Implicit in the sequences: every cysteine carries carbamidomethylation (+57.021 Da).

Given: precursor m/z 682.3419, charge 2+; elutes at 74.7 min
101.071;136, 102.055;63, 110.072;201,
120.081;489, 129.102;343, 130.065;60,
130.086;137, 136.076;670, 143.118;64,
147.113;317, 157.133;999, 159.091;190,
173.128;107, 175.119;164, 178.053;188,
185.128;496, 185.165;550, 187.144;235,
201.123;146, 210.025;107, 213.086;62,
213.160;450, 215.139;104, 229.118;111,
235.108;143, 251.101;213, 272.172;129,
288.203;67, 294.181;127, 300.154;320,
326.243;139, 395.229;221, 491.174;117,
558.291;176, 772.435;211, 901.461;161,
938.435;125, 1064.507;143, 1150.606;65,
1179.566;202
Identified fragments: 147.113 is y1 +K, 294.181 is y2 +F, 395.229 is y3 +T, 558.291 is y4 +Y, 901.461 is y7 +ETL, 1179.566 is y9 +DY, 185.128 is b2 +AL, 300.154 is b3 +D, 129.102 is y1-H2O, 130.086 is y1-NH3, 157.133 is a2, 187.144 is internal TL-CO, 201.123 is internal LD-CO, 215.139 is internal TL, 229.118 is internal LD, 102.055 is imm. E, 120.081 is imm. F, 136.076 is imm. Y
Peptide call: ALDYETLYTFK
Confidence in the match: 99%
Modified residues: none
Error: -1.1 ppm
Explained intensity: 59%
Bond coverage: 7 of 10
Precursor neutral mass: 1362.669 Da
Cleavage: one end was not made by the enzyme

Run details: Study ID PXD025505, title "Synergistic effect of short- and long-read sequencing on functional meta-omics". The enzyme used for digestion was trypsin. MS instrument: Q Exactive HF.